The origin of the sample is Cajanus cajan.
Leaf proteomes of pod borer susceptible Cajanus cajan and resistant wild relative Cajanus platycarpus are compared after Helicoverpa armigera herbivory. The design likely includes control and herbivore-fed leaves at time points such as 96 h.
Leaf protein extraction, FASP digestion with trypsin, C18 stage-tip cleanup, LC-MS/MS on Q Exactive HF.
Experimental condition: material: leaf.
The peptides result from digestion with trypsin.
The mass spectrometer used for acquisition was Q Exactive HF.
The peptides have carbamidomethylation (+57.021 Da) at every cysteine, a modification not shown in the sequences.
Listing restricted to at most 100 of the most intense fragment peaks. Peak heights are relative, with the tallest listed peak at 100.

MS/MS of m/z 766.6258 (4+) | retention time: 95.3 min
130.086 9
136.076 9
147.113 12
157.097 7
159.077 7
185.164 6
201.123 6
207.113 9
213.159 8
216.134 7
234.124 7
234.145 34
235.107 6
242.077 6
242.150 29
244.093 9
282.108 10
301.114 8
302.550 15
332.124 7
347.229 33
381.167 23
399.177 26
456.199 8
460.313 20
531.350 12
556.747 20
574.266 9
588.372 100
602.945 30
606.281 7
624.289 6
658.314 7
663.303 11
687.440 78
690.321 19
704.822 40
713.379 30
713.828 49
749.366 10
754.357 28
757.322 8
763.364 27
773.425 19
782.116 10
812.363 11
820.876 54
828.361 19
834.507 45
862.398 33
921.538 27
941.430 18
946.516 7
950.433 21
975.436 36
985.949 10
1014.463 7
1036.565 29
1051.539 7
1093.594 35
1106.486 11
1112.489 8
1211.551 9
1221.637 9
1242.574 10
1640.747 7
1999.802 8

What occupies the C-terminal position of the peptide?
Lysine, written K.

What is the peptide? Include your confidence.
- NFHGSVDAFHVNTVDTTGAGDSFVGALLSK | 99%

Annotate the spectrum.
147.113: y1
234.145: y2
347.229: y3
460.313: y4
531.350: y5
588.372: y6
687.440: y7
834.507: y8
921.538: y9
1036.565: y10
1093.594: y11
1221.637: y13
399.177: b3
456.199: b4
757.322: b7
828.361: b8
975.436: b9
1112.489: b10
556.747: b10^2
1211.551: b11
606.281: b11^2
663.303: b12^2
713.828: b13^2
763.364: b14^2
1640.747: b15
820.876: b15^2
950.433: b18^2
985.949: b19^2
1014.463: b20^2
130.086: y1-NH3
216.134: y2-H2O
381.167: b3-H2O
624.289: b6-H2O
704.822: b13-H2O^2
754.357: b14-H2O^2
812.363: b15-NH3^2
862.398: b16-H2O^2
941.430: b18-H2O^2
1106.486: b22-H2O^2
234.124: a2
157.097: int VG
159.077: int TG
201.123: int TV
207.113: int SF-CO
235.107: int SF
242.150: int GAL
244.093: int AGD
301.114: int GAGD

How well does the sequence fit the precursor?
Computed m/z 766.6256, giving +0.2 ppm error.

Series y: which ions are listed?
y1, y2, y3, y4, y5, y6, y7, y8, y9, y10, y11 and y13.